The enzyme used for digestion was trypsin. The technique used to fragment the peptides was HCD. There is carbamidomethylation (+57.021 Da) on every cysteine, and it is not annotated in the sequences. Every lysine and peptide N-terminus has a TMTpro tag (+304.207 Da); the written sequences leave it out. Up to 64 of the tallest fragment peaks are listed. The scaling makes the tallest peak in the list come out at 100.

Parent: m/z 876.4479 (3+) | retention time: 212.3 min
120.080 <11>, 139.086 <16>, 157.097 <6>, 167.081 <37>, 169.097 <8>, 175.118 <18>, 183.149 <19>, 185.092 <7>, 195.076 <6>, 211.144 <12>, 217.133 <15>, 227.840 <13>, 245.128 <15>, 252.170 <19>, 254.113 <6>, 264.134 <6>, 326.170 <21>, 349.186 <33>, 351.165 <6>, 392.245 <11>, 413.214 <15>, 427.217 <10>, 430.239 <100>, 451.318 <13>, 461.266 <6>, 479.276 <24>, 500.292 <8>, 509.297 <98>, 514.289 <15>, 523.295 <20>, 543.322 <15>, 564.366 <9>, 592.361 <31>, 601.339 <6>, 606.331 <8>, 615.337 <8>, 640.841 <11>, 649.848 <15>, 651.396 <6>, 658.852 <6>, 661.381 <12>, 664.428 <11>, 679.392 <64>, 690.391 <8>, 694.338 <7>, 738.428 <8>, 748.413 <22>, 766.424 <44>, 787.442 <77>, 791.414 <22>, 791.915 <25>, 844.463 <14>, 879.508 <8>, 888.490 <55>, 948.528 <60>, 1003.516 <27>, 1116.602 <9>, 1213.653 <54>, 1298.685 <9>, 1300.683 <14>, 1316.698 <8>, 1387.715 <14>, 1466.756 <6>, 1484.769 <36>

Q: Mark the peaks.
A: 430.24 y4, 787.44 y7, 679.39 b4, 948.53 b7-H3PO4, 888.49 y8, 1213.65 y11, 766.42 b5, 167.08 int(PS-H2O), 1484.77 y14, 592.36 b3, 1003.52 y9, 791.92 y15^2 isotope, 479.28 b2, 748.41 b5-H2O, 791.41 y15^2, 326.17 int(PLD), 183.15 int(PL-CO), 175.12 y1, 413.21 y4-NH3, 543.32 y5, 217.13 int(PF-CO), 245.13 int(PF), 1300.68 y12, 1387.72 y13, 661.38 b4-H2O, 211.14 int(PL), 120.08 imm(F), 392.25 b1, 427.22 int(PLDT), 564.37 a3, 1116.60 y10, 738.43 a5, 169.10 int(PA), 879.51 b6, 690.39 y6, 1316.70 b11-H3PO4, 185.09 int(PS), 651.40 a4, 461.27 b2-H2O, 157.10 int(PS-CO), 1466.76 y14-H2O

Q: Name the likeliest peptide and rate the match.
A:
#1 SSLSSLS(+79.97)PPSSPLDTPFLPASR | 0.99

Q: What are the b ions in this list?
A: b1, b2, b3, b4, b5 and b6.